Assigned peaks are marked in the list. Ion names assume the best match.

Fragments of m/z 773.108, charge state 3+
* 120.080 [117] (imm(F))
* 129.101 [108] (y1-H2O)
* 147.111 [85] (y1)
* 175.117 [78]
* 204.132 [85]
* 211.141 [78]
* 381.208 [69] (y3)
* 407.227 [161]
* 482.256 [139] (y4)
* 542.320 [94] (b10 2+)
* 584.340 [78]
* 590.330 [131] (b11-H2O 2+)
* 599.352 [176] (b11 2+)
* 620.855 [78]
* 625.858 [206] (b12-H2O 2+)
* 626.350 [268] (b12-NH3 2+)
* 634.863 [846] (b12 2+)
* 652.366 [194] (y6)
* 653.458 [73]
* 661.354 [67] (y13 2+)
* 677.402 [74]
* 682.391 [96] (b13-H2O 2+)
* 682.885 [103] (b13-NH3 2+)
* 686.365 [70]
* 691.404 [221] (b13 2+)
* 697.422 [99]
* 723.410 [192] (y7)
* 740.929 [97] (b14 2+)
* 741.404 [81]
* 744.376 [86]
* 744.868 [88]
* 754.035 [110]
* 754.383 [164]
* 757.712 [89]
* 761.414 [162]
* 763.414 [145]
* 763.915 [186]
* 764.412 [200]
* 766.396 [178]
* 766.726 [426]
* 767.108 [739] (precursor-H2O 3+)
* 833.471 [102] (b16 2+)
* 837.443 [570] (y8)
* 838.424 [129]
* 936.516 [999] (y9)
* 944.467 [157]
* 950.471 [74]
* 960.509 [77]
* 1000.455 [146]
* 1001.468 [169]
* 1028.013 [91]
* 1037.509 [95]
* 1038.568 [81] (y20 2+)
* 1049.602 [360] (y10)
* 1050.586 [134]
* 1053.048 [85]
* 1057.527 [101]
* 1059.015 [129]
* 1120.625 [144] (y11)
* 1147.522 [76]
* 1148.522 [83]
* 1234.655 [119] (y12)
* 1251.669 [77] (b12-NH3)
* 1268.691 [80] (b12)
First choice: QLEKIGITLSNAIVNAGLTSFK [secure, 99%]
Formula: C104H177N27O32; Calculated mass: 2316.3053 Da; Matched intensity: 60%; Precursor neutral mass: 2316.302 Da; Order not shown by the fragments: Q1-L2, E3-L9, G17-L18, S20-F21

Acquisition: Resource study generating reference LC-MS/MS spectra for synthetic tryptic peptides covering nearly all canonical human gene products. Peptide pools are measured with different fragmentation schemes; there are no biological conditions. Recorded for this sample: run type: standard. Fragmentation was done with HCD. Source: synthetic peptides.